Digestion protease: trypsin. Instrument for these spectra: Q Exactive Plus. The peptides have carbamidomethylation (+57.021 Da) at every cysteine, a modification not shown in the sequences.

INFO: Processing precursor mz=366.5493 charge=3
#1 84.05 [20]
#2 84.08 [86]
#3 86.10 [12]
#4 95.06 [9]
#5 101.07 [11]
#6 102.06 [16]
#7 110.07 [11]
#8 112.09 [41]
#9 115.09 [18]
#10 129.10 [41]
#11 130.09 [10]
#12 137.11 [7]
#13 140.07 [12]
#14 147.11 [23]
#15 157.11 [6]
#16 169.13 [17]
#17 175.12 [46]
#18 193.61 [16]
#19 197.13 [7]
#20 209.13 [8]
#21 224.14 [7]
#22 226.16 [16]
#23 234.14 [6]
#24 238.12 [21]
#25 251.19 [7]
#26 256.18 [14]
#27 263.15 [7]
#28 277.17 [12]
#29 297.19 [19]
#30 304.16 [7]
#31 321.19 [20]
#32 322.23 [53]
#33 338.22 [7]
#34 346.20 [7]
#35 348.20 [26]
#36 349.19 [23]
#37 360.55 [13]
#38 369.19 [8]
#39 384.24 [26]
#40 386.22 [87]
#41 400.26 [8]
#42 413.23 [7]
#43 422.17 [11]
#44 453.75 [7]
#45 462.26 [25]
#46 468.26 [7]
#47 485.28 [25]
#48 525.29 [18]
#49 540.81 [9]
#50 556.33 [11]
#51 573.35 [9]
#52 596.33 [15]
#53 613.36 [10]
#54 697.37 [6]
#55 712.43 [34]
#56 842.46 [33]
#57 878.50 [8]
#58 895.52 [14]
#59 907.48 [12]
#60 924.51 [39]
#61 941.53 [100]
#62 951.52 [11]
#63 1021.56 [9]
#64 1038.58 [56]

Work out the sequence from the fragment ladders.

The precursor appears at m/z 366.5493 with charge 3+; its neutral mass is 1096.626 Da.

y series from the C-terminal end, starting value H2O + H+ (19.018):
y1 175.12: +156.10 = R
y3 386.22: +211.10 = maybe N + P; order not shown
y5 613.36: +227.14 = maybe A + R, or L/I + N, or Q + V; order not shown
y7 842.46: +229.10 = maybe Q + T; order not shown
y8 941.53: +99.07 = V
MH+ - last y ion: 156.10 = R

b ladder (N-terminus first), start = proton (1.007):
b2 256.18: +255.17 = maybe R + V; order not shown
b3 384.24: +128.06 = Q
b4 485.28: +101.04 = T
b5 556.33: +71.05 = A
b6 712.43: +156.10 = R
Mass difference, last b ion to MH+ minus H2O: 367.19 = a stretch of undetermined residues

Partial sequence: RVQTAR{211.10}R.

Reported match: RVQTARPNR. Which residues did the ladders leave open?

PN weighs 211.096, for the gap of 211.10.
Whole peptide: calculated 1096.621 Da, measured 1096.626.

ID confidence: confident
Fragment ions: 941.53 = y8 | 386.22 = y3 | 175.12 = y1 | 112.09 = immonium R-17 | 924.51 = y8-17 | 712.43 = b6 | 842.46 = y7 | 348.20 = b6-17^2 | 384.24 = b3 | 485.28 = b4 | 462.26 = b8^2 | 349.19 = y6-17^2 | 84.05 = immonium Q-17 | 525.29 = y4-17 | 193.61 = y3^2 | 596.33 = y5-17 | 256.18 = b2 | 360.55 = p-18^3 | 101.07 = immonium Q | 556.33 = b5 | 613.36 = y5 | 369.19 = y3-17 | 453.75 = b8-17^2 | 263.15 = y4-17^2 | 468.26 = b4-17 | 413.23 = y7-17^2 | 234.14 = b4-18^2 | 157.11 = y1-18 | 697.37 = y6-17